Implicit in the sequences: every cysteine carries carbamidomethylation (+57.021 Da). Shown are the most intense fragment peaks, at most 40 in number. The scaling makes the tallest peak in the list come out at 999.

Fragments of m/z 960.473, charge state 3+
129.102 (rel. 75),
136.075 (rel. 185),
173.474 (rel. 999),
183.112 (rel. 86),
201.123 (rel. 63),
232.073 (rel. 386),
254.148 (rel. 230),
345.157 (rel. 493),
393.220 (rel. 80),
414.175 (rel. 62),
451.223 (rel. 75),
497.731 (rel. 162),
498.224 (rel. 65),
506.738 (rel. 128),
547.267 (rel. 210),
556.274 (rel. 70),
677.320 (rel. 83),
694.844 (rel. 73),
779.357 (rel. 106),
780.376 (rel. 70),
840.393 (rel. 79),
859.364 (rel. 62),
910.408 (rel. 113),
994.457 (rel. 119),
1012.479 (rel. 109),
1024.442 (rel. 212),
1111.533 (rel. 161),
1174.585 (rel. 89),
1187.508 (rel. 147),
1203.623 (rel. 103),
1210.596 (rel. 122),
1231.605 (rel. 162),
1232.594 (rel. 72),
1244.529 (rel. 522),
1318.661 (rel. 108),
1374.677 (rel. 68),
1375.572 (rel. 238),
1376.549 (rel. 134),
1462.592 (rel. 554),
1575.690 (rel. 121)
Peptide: HAEIPEYATVVYSTSGGDENTVLDLAK (probable)
Calculated mass: 2878.3872 Da; Share of listed intensity explained: 29%; Bonds covered: 9 of 26; Order not fixed by the main ion series: H1-I4, P5-E6, A8-T9, Y12-T14, G17-K27
Labelled peaks:
129.102 (rel. 75) (y1-H2O),
136.075 (rel. 185) (immonium Y),
173.474 (rel. 999) (unassigned),
183.112 (rel. 86) (unassigned),
201.123 (rel. 63) (y2-NH3),
232.073 (rel. 386) (unassigned),
254.148 (rel. 230) (unassigned),
345.157 (rel. 493) (unassigned),
393.220 (rel. 80) (unassigned),
414.175 (rel. 62) (unassigned),
451.223 (rel. 75) (b4),
497.731 (rel. 162) (b9-H2O^2),
498.224 (rel. 65) (unassigned),
506.738 (rel. 128) (b9^2),
547.267 (rel. 210) (b10-H2O^2),
556.274 (rel. 70) (b10^2),
677.320 (rel. 83) (b6),
694.844 (rel. 73) (unassigned),
779.357 (rel. 106) (unassigned),
780.376 (rel. 70) (unassigned),
840.393 (rel. 79) (b7),
859.364 (rel. 62) (unassigned),
910.408 (rel. 113) (unassigned),
994.457 (rel. 119) (b9-H2O),
1012.479 (rel. 109) (b9),
1024.442 (rel. 212) (unassigned),
1111.533 (rel. 161) (b10),
1174.585 (rel. 89) (y11),
1187.508 (rel. 147) (unassigned),
1203.623 (rel. 103) (unassigned),
1210.596 (rel. 122) (b11),
1231.605 (rel. 162) (y12),
1232.594 (rel. 72) (unassigned),
1244.529 (rel. 522) (unassigned),
1318.661 (rel. 108) (y13),
1374.677 (rel. 68) (unassigned),
1375.572 (rel. 238) (unassigned),
1376.549 (rel. 134) (unassigned),
1462.592 (rel. 554) (unassigned),
1575.690 (rel. 121) (unassigned)
Probable co-eluting peptide: ACLISMGYNMGEAEFAR (2+), giving b2 232.073, b3 345.157, y3 393.220, y7 779.357, y8 910.408, y9 1024.442, y10 1187.508, y11 1244.529, y12 1375.572, y13 1462.592, y14 1575.690

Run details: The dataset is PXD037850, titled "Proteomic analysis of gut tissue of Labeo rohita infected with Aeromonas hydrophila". Taxon: Labeo rohita. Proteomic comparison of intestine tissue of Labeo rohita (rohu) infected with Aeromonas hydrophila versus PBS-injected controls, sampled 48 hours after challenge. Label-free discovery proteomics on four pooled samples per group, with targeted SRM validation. Experimental condition: material: intestine tissue; treatment: vehicle (PBS injection); time: 48 hours post infection. Protein digestion was performed with trypsin. Acquisition details: instrument Orbitrap Fusion, fragmentation HCD.